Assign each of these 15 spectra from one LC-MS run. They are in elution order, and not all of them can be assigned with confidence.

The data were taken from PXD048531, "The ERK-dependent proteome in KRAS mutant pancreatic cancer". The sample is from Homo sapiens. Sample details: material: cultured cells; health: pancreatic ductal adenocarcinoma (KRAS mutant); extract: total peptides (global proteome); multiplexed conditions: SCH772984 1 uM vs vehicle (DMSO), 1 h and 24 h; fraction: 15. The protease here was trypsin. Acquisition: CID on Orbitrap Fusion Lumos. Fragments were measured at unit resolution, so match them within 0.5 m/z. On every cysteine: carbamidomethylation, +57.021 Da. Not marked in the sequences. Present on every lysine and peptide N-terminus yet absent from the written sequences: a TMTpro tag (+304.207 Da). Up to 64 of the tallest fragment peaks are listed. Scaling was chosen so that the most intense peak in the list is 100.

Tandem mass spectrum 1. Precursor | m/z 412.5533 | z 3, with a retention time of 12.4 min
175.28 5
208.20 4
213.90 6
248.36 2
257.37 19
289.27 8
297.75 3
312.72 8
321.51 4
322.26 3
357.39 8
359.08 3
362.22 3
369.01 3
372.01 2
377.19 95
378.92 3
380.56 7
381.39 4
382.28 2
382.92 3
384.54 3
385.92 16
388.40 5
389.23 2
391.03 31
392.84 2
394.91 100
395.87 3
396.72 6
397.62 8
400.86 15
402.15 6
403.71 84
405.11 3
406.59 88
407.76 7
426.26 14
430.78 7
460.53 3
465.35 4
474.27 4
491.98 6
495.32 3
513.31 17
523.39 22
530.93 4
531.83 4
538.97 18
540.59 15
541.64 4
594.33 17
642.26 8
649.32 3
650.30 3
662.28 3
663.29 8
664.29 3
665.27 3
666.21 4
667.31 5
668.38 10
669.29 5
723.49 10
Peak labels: 289.27 is y2, 426.26 is y3, 513.31 is y4, 257.37 is y4 2+, 642.26 is y5, 430.78 is y7 2+, 523.39 is b2, 594.33 is b3, 723.49 is b4, 406.59 is precursor-H2O 3+
Candidate: AFAESHNR - confident
Mass error: +0.1 ppm

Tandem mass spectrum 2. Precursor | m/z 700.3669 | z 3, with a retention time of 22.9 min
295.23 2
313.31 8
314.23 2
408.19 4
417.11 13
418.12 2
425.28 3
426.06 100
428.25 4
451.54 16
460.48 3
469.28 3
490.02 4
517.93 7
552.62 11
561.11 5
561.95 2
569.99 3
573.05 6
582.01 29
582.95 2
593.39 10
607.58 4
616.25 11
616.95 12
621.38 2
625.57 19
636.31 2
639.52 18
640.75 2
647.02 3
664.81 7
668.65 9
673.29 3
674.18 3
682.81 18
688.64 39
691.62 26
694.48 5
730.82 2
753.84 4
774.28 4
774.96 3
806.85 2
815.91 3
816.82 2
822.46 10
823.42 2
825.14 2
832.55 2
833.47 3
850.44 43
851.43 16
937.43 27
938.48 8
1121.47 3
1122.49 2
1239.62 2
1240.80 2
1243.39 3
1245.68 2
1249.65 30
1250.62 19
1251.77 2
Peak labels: 451.54 is y1, 850.44 is y5, 426.06 is y5 2+, 490.02 is y6 2+, 582.01 is y8 2+, 593.39 is b3, 822.46 is b5, 937.43 is b6, 517.93 is b7 2+, 1121.47 is b8, 1249.65 is b9, 625.57 is b9 2+, 674.18 is b10 2+, 825.14 is b13 2+, 833.47 is y5-NH3, 616.25 is b9-H2O 2+, 552.62 is y2 or b8-H2O 2+, 639.52 is y3 or y9 2+, 823.42 is b5 M+1, 851.43 is y5 M+1, 938.48 is b6 M+1, 1122.49 is b8 M+1, 1250.62 is b9 M+1
Candidate: NSSTQDPSQPNSTK - confident
Mass error: +0.0 ppm

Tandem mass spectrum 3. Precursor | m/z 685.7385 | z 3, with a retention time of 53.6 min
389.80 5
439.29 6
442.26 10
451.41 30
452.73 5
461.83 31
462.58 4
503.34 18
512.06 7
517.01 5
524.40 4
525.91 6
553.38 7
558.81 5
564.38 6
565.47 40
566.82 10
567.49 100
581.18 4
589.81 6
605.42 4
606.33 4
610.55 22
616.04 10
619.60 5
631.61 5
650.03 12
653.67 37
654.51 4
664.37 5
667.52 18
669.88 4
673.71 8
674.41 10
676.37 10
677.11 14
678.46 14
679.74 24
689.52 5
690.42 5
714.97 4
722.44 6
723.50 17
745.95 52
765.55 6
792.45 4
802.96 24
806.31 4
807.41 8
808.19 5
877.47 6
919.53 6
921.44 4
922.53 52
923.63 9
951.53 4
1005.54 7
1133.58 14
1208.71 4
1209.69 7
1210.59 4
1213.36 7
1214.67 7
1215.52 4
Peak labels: 451.41 is y1, 565.47 is y2, 678.46 is y3, 922.53 is y5, 461.83 is y5 2+, 525.91 is y6 2+, 723.50 is y10 2+, 442.26 is b1, 610.55 is b3, 877.47 is b6, 439.29 is b6 2+, 1005.54 is b7, 503.34 is b7 2+, 1133.58 is b8, 567.49 is b8 2+, 616.04 is b9 2+, 745.95 is b11 2+, 802.96 is b12 2+, 679.74 is precursor-H2O 3+, 923.63 is y5 M+1
Candidate: HPAPAVQQPFINK - confident
Mass error: +0.7 ppm

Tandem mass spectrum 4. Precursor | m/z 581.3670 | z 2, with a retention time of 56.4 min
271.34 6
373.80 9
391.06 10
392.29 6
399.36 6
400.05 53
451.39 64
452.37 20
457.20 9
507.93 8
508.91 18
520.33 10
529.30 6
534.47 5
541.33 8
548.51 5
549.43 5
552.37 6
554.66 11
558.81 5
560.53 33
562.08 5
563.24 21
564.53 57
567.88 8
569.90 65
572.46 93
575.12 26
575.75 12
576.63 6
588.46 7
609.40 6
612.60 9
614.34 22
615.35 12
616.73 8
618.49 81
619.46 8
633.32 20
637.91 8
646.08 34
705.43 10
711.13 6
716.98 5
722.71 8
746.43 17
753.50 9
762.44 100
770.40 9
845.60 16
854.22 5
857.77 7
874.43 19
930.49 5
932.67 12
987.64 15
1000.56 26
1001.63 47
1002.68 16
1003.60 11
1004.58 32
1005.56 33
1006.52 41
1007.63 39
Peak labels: 529.30 is y4, 770.40 is y6, 520.33 is b2, 633.32 is b3, 746.43 is b4, 874.43 is b5, 987.64 is b6, 753.50 is y6-NH3, 572.46 is precursor-H2O 2+
Candidate: SQLLQLR - fairly confident
Mass error: -0.6 ppm

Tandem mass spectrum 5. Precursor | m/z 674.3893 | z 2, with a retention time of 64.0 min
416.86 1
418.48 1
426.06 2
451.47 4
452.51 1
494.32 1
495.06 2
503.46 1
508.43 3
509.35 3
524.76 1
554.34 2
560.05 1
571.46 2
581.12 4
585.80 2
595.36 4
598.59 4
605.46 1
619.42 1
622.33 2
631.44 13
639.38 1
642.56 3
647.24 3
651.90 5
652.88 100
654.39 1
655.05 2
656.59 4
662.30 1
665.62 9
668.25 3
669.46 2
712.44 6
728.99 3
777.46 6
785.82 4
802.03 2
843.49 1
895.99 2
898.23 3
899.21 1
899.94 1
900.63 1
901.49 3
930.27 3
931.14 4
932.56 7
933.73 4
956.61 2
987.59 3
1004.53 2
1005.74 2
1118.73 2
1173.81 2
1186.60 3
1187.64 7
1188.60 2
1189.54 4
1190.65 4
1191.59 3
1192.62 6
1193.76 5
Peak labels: 571.46 is y4, 642.56 is y5, 777.46 is b5, 987.59 is b7, 554.34 is y4-NH3, 712.44 is y6-NH3, 665.62 is precursor-H2O 2+
Candidate: SLNSAPLWR - fairly confident
Mass error: +0.7 ppm

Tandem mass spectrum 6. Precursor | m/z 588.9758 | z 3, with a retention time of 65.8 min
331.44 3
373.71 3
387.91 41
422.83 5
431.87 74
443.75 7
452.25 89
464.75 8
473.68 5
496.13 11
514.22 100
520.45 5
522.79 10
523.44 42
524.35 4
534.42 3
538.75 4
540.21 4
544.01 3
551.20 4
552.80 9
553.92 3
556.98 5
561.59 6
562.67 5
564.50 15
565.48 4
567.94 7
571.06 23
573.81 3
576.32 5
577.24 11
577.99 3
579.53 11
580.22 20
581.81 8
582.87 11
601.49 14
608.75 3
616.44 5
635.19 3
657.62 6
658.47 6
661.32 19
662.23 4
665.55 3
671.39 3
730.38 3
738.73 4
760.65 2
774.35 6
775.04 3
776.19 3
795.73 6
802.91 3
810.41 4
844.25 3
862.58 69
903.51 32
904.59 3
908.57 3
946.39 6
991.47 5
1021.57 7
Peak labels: 862.58 is y7, 431.87 is y7 2+, 991.47 is y8, 496.13 is y8 2+, 552.80 is y9 2+, 661.32 is b3, 774.35 is b4, 387.91 is b4 2+, 903.51 is b5, 452.25 is b5 2+, 582.87 is precursor-H2O 3+, 662.23 is b3 M+1, 904.59 is b5 M+1
Candidate: ELNIEPTDLM[Oxidation]NR - fairly confident
Mass error: +0.4 ppm

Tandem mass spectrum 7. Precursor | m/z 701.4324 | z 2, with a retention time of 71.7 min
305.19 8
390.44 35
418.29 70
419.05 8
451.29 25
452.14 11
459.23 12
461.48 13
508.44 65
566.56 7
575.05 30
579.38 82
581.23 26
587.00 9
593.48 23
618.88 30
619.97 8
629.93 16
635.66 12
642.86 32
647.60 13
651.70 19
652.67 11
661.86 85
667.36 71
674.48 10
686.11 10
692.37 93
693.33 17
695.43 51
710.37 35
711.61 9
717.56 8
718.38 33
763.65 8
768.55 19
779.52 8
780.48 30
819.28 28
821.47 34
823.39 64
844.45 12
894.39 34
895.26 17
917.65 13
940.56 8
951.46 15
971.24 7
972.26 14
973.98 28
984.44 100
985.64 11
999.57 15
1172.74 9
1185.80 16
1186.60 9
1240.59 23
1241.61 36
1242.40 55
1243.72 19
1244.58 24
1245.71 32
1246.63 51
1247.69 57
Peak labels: 451.29 is y1, 508.44 is y2, 579.38 is y3, 821.47 is y5, 984.44 is y6, 418.29 is b1, 581.23 is b2, 710.37 is b3, 823.39 is b4, 894.39 is b5, 951.46 is b6, 390.44 is a1, 895.26 is b5 M+1, 985.64 is y6 M+1
Candidate: IYELAGK - confident
Mass error: -1.6 ppm

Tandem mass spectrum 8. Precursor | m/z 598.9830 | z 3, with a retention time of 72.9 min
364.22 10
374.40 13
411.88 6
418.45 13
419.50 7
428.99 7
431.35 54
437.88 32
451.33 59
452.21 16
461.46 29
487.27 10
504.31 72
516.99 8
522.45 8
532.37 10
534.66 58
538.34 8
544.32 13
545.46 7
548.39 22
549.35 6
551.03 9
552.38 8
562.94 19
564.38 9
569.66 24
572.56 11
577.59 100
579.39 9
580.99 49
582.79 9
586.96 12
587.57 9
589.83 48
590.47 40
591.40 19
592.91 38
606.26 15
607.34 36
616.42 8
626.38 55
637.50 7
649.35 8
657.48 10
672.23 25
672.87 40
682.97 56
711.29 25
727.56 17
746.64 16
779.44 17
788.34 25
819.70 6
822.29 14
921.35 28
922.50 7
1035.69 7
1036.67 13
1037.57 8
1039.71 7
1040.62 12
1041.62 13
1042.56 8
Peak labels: 374.40 is y3, 431.35 is y4, 544.32 is y5, 657.48 is y6, 788.34 is y7, 451.33 is y8 2+, 672.23 is y12 2+, 504.31 is b6 2+, 569.66 is b7 2+, 626.38 is b8 2+, 682.97 is b9 2+, 711.29 is b10 2+, 592.91 is precursor-H2O 3+
Candidate: M[Oxidation]PACNIMLLGAQR - fairly confident
Mass error: -0.2 ppm

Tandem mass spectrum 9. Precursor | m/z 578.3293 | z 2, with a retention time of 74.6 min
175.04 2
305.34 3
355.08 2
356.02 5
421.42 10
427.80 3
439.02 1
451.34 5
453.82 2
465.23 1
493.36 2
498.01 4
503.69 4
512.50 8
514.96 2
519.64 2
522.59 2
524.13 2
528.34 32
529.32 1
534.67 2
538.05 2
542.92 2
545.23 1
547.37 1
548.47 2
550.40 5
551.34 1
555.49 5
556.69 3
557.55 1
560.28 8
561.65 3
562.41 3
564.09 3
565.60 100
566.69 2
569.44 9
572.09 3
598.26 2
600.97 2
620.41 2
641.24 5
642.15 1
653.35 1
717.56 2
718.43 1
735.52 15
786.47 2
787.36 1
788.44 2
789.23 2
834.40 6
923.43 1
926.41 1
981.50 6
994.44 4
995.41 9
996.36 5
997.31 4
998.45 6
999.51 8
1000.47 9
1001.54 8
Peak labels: 421.42 is y3, 550.40 is y4, 735.52 is b4, 834.40 is b5, 981.50 is b6, 305.34 is y2-NH3, 717.56 is b4-H2O, 569.44 is precursor-H2O 2+, 551.34 is y4 M+1, 718.43 is b4-H2O M+1
Candidate: GMLEVFR - fairly confident
Mass error: -0.2 ppm

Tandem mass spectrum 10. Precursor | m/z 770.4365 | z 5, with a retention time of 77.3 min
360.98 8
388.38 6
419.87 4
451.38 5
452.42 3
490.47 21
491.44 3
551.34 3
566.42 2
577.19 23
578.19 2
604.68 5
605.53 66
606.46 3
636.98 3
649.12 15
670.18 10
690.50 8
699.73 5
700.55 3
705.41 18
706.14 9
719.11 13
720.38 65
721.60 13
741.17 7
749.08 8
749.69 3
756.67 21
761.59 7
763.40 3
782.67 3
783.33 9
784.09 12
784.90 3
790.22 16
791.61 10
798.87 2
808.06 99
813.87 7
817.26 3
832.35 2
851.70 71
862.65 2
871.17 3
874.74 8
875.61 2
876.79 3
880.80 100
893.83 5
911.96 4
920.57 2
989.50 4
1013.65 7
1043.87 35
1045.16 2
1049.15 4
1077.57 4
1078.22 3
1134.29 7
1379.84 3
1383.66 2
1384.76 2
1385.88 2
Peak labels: 451.38 is y1, 566.42 is y2, 720.38 is y4, 360.98 is y4 2+, 577.19 is y5 2+, 605.53 is y6 2+, 649.12 is y7 2+, 705.41 is y8 2+, 791.61 is y10 2+, 419.87 is b2 2+, 763.40 is b8 2+, 920.57 is b12 2+, 1013.65 is b14 2+, 1049.15 is b15 2+, 1077.57 is b16 2+, 1134.29 is b17 2+, 1043.87 is b23 3+
Candidate: TKPQDM[Oxidation]ISAGGESVAGITAISGKPGDK - confident
Mass error: -1.2 ppm

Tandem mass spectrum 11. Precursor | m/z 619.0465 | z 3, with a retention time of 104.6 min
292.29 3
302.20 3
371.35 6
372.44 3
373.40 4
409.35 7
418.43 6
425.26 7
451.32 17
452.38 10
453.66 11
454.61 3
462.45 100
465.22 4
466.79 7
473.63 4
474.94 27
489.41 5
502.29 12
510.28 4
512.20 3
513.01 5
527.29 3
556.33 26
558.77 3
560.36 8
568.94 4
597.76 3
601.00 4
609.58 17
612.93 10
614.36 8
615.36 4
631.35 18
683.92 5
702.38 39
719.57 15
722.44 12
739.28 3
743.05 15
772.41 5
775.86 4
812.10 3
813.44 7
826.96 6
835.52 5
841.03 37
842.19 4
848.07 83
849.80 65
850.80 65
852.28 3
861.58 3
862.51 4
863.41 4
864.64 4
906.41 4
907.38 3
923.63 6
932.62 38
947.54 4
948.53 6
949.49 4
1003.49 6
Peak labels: 371.35 is y3, 527.29 is y4, 923.63 is y8, 462.45 is y8 2+, 612.93 is y10 2+, 683.92 is y12 2+, 719.57 is y13 2+, 489.41 is b2, 560.36 is b3, 631.35 is b4, 932.62 is b6, 1003.49 is b7, 502.29 is b7 2+, 743.05 is b11 2+, 841.03 is b13 2+, 722.44 is y6-NH3
Candidate: LAAAWDALIVRPVR - confident
Mass error: +0.7 ppm

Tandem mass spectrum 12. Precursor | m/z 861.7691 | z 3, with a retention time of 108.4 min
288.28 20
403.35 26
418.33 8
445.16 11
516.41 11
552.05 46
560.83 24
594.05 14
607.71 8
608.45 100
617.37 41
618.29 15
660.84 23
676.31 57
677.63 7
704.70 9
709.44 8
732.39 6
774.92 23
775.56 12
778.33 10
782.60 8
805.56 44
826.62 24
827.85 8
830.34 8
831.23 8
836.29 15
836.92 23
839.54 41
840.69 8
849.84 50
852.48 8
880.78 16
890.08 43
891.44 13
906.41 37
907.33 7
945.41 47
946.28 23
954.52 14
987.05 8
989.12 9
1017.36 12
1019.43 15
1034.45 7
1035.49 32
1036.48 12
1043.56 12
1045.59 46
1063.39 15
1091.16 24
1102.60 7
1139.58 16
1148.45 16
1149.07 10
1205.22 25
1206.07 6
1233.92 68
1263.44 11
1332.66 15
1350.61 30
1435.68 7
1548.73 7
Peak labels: 288.28 is y2, 403.35 is y3, 516.41 is y4, 676.31 is y5, 805.56 is y6, 906.41 is y7, 1035.49 is y8, 1263.44 is y10, 1350.61 is y11, 732.39 is y12 2+, 418.33 is b1, 778.33 is b4, 891.44 is b5, 1019.43 is b6, 1233.92 is b8, 617.37 is b8 2+, 660.84 is b9 2+, 1435.68 is b10, 1548.73 is b11, 774.92 is b11 2+, 839.54 is b12 2+, 890.08 is b13 2+, 954.52 is b14 2+, 1034.45 is b15 2+, 1091.16 is b16 2+, 1205.22 is b18 2+, 1332.66 is y11-H2O, 1102.60 is b7-H2O, 709.44 is b10-H2O 2+, 830.34 is b12-H2O 2+, 945.41 is b14-H2O 2+, 1139.58 is b17-H2O 2+, 1148.45 is y9 or b17 2+, 907.33 is y7 M+1, 1036.48 is y8 M+1
Candidate: IAECLQTISDLETECLDLR - confident
Mass error: -1.5 ppm

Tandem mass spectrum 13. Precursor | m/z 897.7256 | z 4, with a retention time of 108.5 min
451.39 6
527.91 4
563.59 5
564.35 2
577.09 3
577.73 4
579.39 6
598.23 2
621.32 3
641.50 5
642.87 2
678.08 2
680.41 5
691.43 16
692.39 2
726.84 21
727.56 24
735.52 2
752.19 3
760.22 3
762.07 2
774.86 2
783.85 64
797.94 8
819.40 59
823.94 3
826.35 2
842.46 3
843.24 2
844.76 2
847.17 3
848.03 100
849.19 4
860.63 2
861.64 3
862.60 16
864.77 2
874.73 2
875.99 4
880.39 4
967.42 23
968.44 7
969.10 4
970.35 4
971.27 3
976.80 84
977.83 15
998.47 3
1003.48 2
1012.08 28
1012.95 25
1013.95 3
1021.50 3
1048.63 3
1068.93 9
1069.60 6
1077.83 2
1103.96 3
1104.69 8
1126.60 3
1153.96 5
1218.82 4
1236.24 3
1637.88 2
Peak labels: 451.39 is y1, 579.39 is y2, 680.41 is y3, 1126.60 is y7, 678.08 is y9 2+, 976.80 is y14 2+, 1012.08 is y15 2+, 1068.93 is y16 2+, 691.43 is b11 2+, 726.84 is b12 2+, 783.85 is b13 2+, 819.40 is b14 2+, 967.42 is y14-H2O 2+
Candidate: GPAPELQGVEVALAPEELELDPM[Oxidation]AMTQK - tentative; GPAPELQGVEVALAPEELELDPMAM[Oxidation]TQK - tentative
Positional isomers that this scan does not fully resolve.

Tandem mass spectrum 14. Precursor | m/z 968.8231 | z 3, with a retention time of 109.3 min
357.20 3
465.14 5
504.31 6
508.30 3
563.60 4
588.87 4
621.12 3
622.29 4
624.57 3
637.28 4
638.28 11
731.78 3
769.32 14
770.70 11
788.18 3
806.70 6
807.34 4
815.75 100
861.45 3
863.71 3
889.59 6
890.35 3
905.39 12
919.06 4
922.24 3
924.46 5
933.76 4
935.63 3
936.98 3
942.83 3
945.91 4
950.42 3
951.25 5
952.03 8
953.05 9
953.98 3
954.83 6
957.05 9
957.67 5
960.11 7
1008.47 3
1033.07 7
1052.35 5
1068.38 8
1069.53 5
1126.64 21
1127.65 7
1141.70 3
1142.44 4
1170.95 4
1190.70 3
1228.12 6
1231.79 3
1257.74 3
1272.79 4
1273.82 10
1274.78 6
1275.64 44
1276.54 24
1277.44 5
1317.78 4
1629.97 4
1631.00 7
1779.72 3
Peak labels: 508.30 is y2, 622.29 is y3, 769.32 is y4, 1126.64 is y7, 1273.82 is y8, 1629.97 is y11, 815.75 is y11 2+, 951.25 is y14 2+, 1008.47 is y15 2+, 465.14 is b1, 889.59 is b5, 1275.64 is b9, 638.28 is b9 2+, 1127.65 is y7 M+1, 1274.78 is y8 M+1, 1276.54 is b9 M+1
Candidate: CPPETDDGVPCVFPFIFNGK - confident
Mass error: -0.3 ppm

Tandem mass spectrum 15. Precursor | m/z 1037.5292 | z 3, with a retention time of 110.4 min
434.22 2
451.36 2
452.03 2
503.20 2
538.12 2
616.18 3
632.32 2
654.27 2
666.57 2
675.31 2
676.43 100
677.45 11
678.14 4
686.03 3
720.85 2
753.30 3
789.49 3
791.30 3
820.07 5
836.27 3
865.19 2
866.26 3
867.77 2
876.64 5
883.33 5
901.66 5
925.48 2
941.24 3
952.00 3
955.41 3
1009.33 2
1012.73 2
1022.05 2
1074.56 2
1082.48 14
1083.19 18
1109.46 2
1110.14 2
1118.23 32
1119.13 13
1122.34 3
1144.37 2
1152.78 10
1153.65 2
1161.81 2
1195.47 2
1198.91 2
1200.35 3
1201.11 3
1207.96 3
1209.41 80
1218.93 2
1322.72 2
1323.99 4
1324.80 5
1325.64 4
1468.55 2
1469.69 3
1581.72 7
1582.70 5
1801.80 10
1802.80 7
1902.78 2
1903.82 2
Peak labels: 451.36 is y1, 676.43 is y3, 789.49 is y4, 876.64 is y5, 1468.55 is b10, 1581.72 is b11, 791.30 is b11 2+, 820.07 is b12 2+, 1801.80 is b13, 1902.78 is b14, 952.00 is b14 2+, 1082.48 is b16 2+, 1118.23 is b17 2+, 1152.78 is b18-H2O 2+, 1209.41 is b19-H2O 2+, 677.45 is y3 M+1, 1582.70 is b11 M+1, 1802.80 is b13 M+1, 1903.82 is b14 M+1
Candidate: GCDNNFIEDVLGYTNFASIPQK - fairly confident
Mass error: -0.6 ppm